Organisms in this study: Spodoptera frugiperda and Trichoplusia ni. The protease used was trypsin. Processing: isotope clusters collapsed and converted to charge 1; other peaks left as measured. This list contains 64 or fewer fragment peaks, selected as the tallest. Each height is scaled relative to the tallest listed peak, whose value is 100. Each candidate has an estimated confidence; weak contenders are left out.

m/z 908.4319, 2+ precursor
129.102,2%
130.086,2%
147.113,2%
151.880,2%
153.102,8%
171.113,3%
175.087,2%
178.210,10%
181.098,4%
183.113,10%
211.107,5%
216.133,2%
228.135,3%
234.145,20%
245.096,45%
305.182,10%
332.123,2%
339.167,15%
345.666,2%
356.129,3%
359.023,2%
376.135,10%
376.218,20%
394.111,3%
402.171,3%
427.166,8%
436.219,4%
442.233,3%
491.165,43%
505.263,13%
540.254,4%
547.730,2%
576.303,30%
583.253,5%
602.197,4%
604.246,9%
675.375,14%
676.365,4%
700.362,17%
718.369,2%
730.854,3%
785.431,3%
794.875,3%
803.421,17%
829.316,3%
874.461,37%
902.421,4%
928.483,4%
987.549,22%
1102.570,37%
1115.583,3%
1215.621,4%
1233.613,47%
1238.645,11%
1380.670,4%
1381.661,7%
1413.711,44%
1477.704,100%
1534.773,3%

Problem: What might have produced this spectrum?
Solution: (-17.03)-QVQPM(+15.99)MDLAQVAEAASK, probability 0.99

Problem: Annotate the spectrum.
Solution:
m/z 129.10: y1-H2O
m/z 130.09: y1-NH3
m/z 147.11: y1
m/z 171.11: int(VA)
m/z 183.11: a2
m/z 211.11: b2
m/z 216.13: y2-H2O
m/z 228.14: int(VQ)
m/z 234.15: y2
m/z 245.10: int(PM(+15.99))
m/z 305.18: y3
m/z 339.17: b3
m/z 376.14: int(PM(+15.99)M)
m/z 376.22: y4
m/z 394.11: int(M(+15.99)MD)
m/z 436.22: b4
m/z 491.17: int(PM(+15.99)MD)
m/z 505.26: y5
m/z 576.30: y6
m/z 583.25: b5
m/z 604.25: int(PM(+15.99)MDL)
m/z 675.38: y7
m/z 730.85: y14-NH3^2+
m/z 794.88: y15-NH3^2+
m/z 803.42: y8
m/z 829.32: b7
m/z 874.46: y9
m/z 987.55: y10
m/z 1102.57: y11
m/z 1215.62: y12-H2O
m/z 1233.61: y12
m/z 1380.67: y13
m/z 1413.71: y14-CH4SO
m/z 1477.70: y14

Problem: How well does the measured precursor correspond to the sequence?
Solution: The m/z should be 908.4344 in theory, so the error is -2.8 ppm.

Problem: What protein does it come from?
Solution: Eukaryotic translation initiation factor 3 subunit F (LOC113506587, A0A7E5WWK3, Trichoplusia ni), residues 179 to 195.

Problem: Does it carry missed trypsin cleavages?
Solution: Zero.